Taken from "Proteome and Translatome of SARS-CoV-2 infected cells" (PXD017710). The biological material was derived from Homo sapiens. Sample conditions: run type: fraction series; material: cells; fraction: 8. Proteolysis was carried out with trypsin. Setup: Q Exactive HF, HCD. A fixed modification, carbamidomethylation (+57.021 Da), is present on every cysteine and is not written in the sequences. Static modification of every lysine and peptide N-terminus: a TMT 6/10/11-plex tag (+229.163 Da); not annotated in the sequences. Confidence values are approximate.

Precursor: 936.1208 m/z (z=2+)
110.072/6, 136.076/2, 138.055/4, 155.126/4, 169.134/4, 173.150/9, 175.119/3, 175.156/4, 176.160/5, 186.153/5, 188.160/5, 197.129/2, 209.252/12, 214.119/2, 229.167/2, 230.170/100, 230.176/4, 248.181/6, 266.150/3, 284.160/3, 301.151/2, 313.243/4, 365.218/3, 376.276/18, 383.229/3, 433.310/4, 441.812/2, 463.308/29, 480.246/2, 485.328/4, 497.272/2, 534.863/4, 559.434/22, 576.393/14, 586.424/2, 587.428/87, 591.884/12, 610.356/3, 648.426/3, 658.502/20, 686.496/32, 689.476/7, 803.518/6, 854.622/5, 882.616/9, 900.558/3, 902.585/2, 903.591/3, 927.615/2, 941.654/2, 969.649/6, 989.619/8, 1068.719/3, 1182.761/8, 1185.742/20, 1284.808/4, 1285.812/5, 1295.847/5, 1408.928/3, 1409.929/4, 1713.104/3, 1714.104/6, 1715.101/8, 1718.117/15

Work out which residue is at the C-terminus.
K, lysine.

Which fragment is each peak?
{"230.170": "intact tag", "587.428": "b1", "686.496": "b2", "463.308": "y2", "559.434": "a1", "658.502": "a2", "1185.742": "y9", "376.276": "y1", "576.393": "y3", "591.884": "b7²⁺", "882.616": "b4", "1182.761": "b7", "989.619": "y7", "689.476": "y4", "803.518": "y5", "969.649": "b5", "1295.847": "b8", "854.622": "a4", "1285.812": "y10 isotope", "1284.808": "y10", "534.863": "b6²⁺", "1409.929": "b9 isotope", "485.328": "b5²⁺", "169.134": "int VP-CO", "1408.928": "b9", "284.160": "int PVS", "610.356": "int PVSVNL", "1068.719": "b6", "648.426": "b8²⁺", "383.229": "int VPVS", "266.150": "int PVS-H2O", "903.591": "y6 isotope", "902.585": "y6", "941.654": "a5", "197.129": "int VP", "301.151": "int SVN", "497.272": "int PVSVN", "214.119": "int VN"}

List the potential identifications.
KVPVSVNLLSK
Estimated confidence: 0.99

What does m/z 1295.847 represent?
The peak at m/z 1295.847 is the ion b8, which here means the first 8 residues (KVPVSVNL), charge 1+.

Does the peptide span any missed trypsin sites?
It contains 1, located after K1.

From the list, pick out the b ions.
b1, b2, b4, b5, b6, b7, b8 and b9.

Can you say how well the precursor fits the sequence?
The expected m/z is 936.1185, making the error +2.5 ppm.